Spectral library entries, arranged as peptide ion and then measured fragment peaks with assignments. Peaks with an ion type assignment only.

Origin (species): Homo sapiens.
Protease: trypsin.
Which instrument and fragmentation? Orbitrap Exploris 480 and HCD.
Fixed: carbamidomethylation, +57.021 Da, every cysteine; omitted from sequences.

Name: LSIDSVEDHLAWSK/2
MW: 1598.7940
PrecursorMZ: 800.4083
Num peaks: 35
129.103 27 y1-H2O
130.087 8 y1-NH3
147.113 31 y1
159.092 8 immonium W
173.128 30 a2
201.124 46 b2
234.144 60 y2
296.197 24 b3-H2O
316.151 21 SID internal
403.191 10 y3-NH3
420.225 23 y3
429.233 20 b4
484.236 20 y8-H2O++
491.261 38 y4
586.290 17 y10++
604.347 11 y5
643.799 41 y11++
691.332 10 y12-H2O++
700.348 69 y12++
734.861 12 y13-H2O++
741.404 26 y6
743.861 54 y13++
791.402 22 prec-H2O++
856.435 28 y7
859.406 9 b8
968.458 10 y8-NH3
985.478 76 y8
996.469 10 b9
1084.537 40 y9
1171.571 67 y10
1180.585 30 b11
1268.592 16 y11-H2O
1286.600 100 y11
1366.662 23 b12
1399.674 26 y12
Assignment confidence: 99%